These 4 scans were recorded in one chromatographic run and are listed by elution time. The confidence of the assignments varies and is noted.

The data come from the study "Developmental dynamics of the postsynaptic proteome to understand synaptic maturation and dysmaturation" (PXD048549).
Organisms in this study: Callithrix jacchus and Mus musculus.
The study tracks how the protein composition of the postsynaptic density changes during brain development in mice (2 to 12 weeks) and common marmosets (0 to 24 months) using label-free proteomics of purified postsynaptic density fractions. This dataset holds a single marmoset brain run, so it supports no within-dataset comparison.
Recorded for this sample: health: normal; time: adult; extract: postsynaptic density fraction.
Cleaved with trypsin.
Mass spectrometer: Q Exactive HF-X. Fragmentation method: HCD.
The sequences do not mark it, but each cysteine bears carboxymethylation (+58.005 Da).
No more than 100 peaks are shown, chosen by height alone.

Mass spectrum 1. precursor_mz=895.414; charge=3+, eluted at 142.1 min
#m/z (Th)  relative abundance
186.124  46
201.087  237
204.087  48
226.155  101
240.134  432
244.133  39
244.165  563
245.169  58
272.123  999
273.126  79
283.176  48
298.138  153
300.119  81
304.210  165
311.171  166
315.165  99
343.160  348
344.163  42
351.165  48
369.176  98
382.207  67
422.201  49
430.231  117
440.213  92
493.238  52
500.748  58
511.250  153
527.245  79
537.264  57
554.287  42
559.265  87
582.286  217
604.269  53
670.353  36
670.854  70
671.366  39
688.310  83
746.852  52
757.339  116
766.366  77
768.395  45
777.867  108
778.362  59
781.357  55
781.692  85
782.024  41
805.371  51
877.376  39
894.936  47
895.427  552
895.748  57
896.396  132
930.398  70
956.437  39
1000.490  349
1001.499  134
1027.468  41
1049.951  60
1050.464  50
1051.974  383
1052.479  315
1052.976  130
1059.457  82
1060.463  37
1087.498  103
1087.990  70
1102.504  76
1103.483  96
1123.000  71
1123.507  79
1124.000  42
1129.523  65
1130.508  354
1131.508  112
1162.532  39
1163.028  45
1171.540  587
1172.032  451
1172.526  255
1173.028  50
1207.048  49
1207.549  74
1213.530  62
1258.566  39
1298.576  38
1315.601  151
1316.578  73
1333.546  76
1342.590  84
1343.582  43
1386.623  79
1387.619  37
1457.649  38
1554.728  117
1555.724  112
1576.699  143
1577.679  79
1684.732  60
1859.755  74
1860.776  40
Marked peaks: int(AE) 201.087 | y2-H2O+ 226.155 | int(APA) 240.134 | a3+ 244.133 | y2+ 244.165 | y2+ isotope 245.169 | b3+ 272.123 | b3+ isotope 273.126 | int(EAP) 298.138 | int(APAA) 311.171 | a4+ 315.165 | b4+ 343.160 | b4+ isotope 344.163 | int(AEAP) 369.176 | b5-H2O+ 422.201 | y4+ 430.231 | b5+ 440.213 | b6-H2O+ 493.238 | y9++ 500.748 | b6+ 511.250 | a7+ 554.287 | y5+ 559.265 | b7+ 582.286 | y6+ 688.310 | y15++ 777.867 | y9+ 1000.490 | y9+ isotope 1001.499 | y21++ 1051.974 | y21++ isotope 1052.479 | y21++ 2nd isotope 1052.976 | b12+ 1059.457 | b12+ isotope 1060.463 | y22++ 1087.498 | y22++ isotope 1087.990 | a13+ 1102.504 | y23++ 1123.000 | y23++ isotope 1123.507 | y23++ 2nd isotope 1124.000 | y10+ 1129.523 | b13+ 1130.508 | b13+ isotope 1131.508 | y24-H2O++ 1162.532 | y24-H2O++ isotope 1163.028 | y24++ 1171.540 | y24++ isotope 1172.032 | y24++ 2nd isotope 1172.526 | y24++ 3rd isotope 1173.028 | y25++ 1207.048 | y25++ isotope 1207.549 | y11+ 1258.566 | b15+ 1298.576 | y12+ 1315.601 | y13+ 1386.623 | y13+ isotope 1387.619 | y14+ 1457.649 | y15+ 1554.728 | y15+ isotope 1555.724 | b19+ 1684.732
Best hit: AAEAPAAPAESAAPAAGEEPSKEEGEPK with a sodium ion in place of a proton (+21.982 Da); the site is not settled (confidence 90%)
Source protein: Brain acid soluble protein 1 (BASP1, U3DDQ2) | Taxon: Callithrix jacchus

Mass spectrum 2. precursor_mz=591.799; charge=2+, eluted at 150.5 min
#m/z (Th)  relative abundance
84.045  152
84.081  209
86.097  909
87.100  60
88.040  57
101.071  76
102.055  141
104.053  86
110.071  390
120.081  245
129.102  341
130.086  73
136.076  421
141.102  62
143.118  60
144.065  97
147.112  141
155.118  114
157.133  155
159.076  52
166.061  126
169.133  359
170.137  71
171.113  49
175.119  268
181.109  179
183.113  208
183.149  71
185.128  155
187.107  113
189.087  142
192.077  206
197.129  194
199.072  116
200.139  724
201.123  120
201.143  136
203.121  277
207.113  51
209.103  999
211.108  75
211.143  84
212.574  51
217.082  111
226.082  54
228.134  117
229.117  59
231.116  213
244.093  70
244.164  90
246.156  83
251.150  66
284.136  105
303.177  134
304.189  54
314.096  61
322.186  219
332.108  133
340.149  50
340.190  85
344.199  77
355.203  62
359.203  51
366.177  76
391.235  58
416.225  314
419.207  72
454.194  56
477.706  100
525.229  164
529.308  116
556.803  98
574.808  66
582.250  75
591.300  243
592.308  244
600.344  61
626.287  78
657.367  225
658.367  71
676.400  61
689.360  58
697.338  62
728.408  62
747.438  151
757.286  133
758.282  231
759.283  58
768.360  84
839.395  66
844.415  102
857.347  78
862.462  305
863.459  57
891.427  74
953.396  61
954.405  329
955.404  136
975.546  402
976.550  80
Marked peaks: Imm-E-H2O 84.045 | Imm-L/I 86.097 | Imm-L/I isotope 87.100 | Imm-Q 101.071 | Imm-E 102.055 | Imm-M 104.053 | Imm-H 110.071 | a2+ 203.121 | b2+ 231.116 | y2+ 284.136 | b3+ 344.199 | y6+ 626.287 | y8+ 768.360 | y9+ 839.395
Best hit: MVLAAAGGVEHQ (confidence 60%); else another sequence or form (confidence 40%)

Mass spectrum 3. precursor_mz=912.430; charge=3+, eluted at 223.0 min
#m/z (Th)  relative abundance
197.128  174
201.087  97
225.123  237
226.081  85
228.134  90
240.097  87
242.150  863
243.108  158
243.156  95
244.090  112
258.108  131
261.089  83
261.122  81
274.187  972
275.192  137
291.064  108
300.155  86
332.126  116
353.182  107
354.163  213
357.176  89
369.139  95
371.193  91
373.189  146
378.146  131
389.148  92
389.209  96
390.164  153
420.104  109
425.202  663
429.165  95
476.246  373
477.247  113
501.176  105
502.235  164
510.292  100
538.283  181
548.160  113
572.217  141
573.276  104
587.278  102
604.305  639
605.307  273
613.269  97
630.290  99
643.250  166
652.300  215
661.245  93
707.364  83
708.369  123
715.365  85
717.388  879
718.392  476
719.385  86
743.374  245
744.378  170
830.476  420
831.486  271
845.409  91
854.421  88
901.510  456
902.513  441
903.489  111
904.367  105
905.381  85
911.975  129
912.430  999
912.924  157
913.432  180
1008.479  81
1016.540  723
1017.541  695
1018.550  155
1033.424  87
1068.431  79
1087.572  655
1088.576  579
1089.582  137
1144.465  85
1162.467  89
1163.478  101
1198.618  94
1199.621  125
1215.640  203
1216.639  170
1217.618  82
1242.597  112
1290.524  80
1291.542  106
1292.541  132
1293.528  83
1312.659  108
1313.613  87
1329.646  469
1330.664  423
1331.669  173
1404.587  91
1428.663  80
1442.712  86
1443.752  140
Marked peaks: int(EA) 201.087 | b2-NH3+ 225.123 | int(EQ-H2O) 240.097 | b2+ 242.150 | int(N(+0.98)Q) 244.090 | int(EQ) 258.108 | int(ME) 261.089 | y2+ 274.187 | y2+ isotope 275.192 | int(CE) 291.064 | int(DAL) 300.155 | int(MEA) 332.126 | int(EQL-H2O) 353.182 | int(QLN(+0.98)) 357.176 | int(EQL) 371.193 | b3+ 373.189 | int(QME) 389.148 | y3+ 389.209 | int(CEE) 420.104 | y4+ 476.246 | y4+ isotope 477.247 | b4+ 502.235 | b5+ 573.276 | y5-NH3+ 587.278 | y5+ 604.305 | y5+ isotope 605.307 | b6-NH3+ 613.269 | b6+ 630.290 | y6+ 717.388 | y6+ isotope 718.392 | b7+ 743.374 | b7+ isotope 744.378 | y7+ 830.476 | y7+ isotope 831.486 | y8+ 901.510 | y8+ isotope 902.513 | y9+ 1016.540 | y9+ isotope 1017.541 | y9+ 2nd isotope 1018.550 | b9+ 1033.424 | y10+ 1087.572 | y10+ isotope 1088.576 | y10+ 2nd isotope 1089.582 | b10-H2O+ 1144.465 | b10+ 1162.467 | b10+ isotope 1163.478 | y11-NH3+ 1198.618 | y11-NH3+ isotope 1199.621 | y11+ 1215.640 | y11+ isotope 1216.639 | b11+ 1290.524 | y12-H2O+ 1312.659 | y12-NH3+ 1313.613 | y13+ 1443.752
Best hit: LQMEAGLCEEQLN(+0.98)QADALLQSDVR isolated at M+2 (confidence 85%); else another sequence or form (confidence 15%)
Source protein: Plectin (PLEC, A0A5F4WBT7) | Taxon: Callithrix jacchus | Order not fixed by the main ion series: L1-Q2, C8-E9, L12-N13, V23-R24

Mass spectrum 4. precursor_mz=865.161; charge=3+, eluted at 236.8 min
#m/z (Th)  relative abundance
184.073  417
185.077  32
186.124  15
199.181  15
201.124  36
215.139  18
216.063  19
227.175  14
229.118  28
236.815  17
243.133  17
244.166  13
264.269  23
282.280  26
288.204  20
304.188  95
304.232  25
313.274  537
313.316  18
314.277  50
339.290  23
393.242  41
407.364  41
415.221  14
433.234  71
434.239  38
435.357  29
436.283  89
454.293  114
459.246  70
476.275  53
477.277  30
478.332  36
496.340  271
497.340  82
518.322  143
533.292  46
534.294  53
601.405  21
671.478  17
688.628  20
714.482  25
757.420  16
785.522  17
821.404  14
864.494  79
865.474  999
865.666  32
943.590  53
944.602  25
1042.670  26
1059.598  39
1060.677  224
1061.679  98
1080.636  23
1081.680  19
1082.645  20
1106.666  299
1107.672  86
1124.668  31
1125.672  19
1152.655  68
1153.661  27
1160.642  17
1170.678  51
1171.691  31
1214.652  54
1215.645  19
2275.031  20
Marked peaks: a2+ 201.124 | b2+ 229.118 | y2+ 288.204 | y5+ 601.405 | y6+ 714.482 | y7+ 785.522 | p+++ 864.494 | y9+ 943.590 | y10+ 1042.670
Best hit: DIGTLYLLFGAWAGAVGTALSLLIR isolated at M+2 (confidence 65%); else another sequence or form (confidence 35%)